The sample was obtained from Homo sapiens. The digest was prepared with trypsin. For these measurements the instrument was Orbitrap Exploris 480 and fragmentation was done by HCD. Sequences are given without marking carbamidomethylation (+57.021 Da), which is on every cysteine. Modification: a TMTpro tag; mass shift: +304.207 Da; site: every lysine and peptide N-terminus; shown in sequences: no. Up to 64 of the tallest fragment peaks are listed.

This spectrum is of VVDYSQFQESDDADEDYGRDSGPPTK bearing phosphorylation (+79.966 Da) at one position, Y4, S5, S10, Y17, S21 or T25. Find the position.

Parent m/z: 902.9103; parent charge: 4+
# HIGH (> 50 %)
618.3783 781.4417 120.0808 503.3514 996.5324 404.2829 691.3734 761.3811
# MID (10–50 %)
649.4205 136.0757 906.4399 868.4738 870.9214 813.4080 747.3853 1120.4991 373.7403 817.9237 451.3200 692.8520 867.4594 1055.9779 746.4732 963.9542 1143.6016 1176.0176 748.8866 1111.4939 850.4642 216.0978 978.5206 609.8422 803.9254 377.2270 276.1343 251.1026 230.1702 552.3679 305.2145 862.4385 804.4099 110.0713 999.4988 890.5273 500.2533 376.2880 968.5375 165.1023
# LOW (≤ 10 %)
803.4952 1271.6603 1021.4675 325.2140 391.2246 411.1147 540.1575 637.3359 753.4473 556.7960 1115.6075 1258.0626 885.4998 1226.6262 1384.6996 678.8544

There is a fit between b5 at 868.4738, b6 at 996.5324 and b7 at 1143.6016 and S10, and none between b5 at 868.4738, b6 at 996.5324 and b7 at 1143.6016 and S5. When tested against b4 at 781.4417, b5 at 868.4738 and b6 at 996.5324, the placement at S10 holds and the placement at Y4 does not. Localization to S10 is in line with y10^2 at 691.3734, y13^2 at 870.9214 and y14^2 at 906.4399; localization to Y17 is not. The residue carrying it is S10: VVDYSQFQES[Phospho]DDADEDYGRDSGPPTK.

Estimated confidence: high, 99%
Peak identities:
120.0808,Imm-F
136.0757,Imm-Y
216.0978,internal SQ
251.1026,internal YS
276.1343,internal QF
305.2145,cleaved tag
325.2140,y3^2
373.7403,y4^2
376.2880,a1
404.2829,b1
451.3200,y1
503.3514,b2
552.3679,y2
609.8422,y9^2
618.3783,b3
649.4205,y3
691.3734,y10^2
746.4732,y4
748.8866,y11^2
753.4473,a4
781.4417,b4
803.4952,y5
804.4099,y12-18^2
813.4080,y12^2
850.4642,b5-18
868.4738,b5
870.9214,y13^2
890.5273,y6
906.4399,y14^2
963.9542,y15^2
968.5375,a6
978.5206,b6-18
996.5324,b6
1021.4675,y16^2
1055.9779,y17-98^2
1115.6075,a7
1120.4991,y18-98^2
1143.6016,b7
1258.0626,y20-98^2
1271.6603,b8